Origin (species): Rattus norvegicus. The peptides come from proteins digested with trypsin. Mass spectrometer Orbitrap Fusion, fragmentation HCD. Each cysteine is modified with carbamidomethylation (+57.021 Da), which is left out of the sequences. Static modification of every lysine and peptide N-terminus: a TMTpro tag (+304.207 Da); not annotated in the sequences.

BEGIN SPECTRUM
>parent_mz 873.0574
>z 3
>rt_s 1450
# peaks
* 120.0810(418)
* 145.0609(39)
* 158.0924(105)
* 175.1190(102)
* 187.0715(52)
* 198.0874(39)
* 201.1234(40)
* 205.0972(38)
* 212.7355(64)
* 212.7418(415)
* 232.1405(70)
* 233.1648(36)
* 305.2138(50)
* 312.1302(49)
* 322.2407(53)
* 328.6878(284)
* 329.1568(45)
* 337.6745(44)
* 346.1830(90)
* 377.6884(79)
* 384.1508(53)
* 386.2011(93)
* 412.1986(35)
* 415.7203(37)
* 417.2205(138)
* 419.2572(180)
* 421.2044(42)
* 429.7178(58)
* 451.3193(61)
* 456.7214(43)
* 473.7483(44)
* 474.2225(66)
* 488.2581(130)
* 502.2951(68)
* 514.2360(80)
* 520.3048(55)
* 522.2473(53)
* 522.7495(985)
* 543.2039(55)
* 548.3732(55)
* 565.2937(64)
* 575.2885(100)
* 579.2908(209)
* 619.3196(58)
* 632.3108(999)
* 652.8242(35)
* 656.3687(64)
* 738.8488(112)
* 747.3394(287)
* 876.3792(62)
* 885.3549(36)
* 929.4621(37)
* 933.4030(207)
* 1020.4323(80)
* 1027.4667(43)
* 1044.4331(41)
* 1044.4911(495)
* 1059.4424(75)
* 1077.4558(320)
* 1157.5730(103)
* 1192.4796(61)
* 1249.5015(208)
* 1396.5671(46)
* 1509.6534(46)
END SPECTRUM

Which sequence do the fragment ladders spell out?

Neutral precursor mass: 2616.150 Da, from m/z 873.0574 at charge 3+.

The y series goes from the C-terminus, and its starting value is water plus a proton (19.018):
y1 175.1190: +156.1012 = R
y2 232.1405: +57.0215 = G
y3 346.1830: +114.0425 = N
y4 417.2205: +71.0375 = A
y5 488.2581: +71.0376 = A
y6 575.2885: +87.0304 = S
y7 632.3108: +57.0223 = G
y8 747.3394: +115.0286 = D
y9 876.3792: +129.0398 = E
y10 933.4030: +57.0238 = G
y11 1020.4323: +87.0293 = S
y12 1077.4558: +57.0235 = G
y13 1192.4796: +115.0238 = D
y14 1249.5015: +57.0219 = G
y15 1396.5671: +147.0656 = F
y16 1509.6534: +113.0863 = L/I
Difference between MH+ and the last y ion: 1107.50 = residues not identified by this step

Partial sequence: [1107.50 Da]LFGDGSGEDGSAANGR. Each L may be isoleucine.

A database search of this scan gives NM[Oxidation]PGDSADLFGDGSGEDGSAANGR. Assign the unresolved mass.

[TMTpro]-NM[Oxidation]PGDSAD accounts for the 1107.50 gap (calc. 1107.483).
Peptide mass: 2616.132 Da (calculated).

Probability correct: 90%
Peak annotations: 120.0810 imm. F, 145.0609 internal GS, 158.0924 y1-NH3, 175.1190 y1, 187.0715 internal AD, 205.0972 internal FG, 232.1405 y2, 305.2138 tag ion, 329.1568 y3-NH3, 346.1830 y3, 417.2205 y4, 419.2572 b1, 488.2581 y5, 502.2951 b2-CH4SO, 543.2039 internal PGDSAD, 575.2885 y6, 632.3108 y7, 656.3687 b4-CH4SO, 747.3394 y8, 876.3792 y9, 929.4621 b7-CH4SO, 933.4030 y10, 1020.4323 y11, 1044.4911 b8-CH4SO, 1059.4424 y12-H2O, 1077.4558 y12, 1157.5730 b9-CH4SO, 1192.4796 y13, 1249.5015 y14, 1396.5671 y15, 1509.6534 y16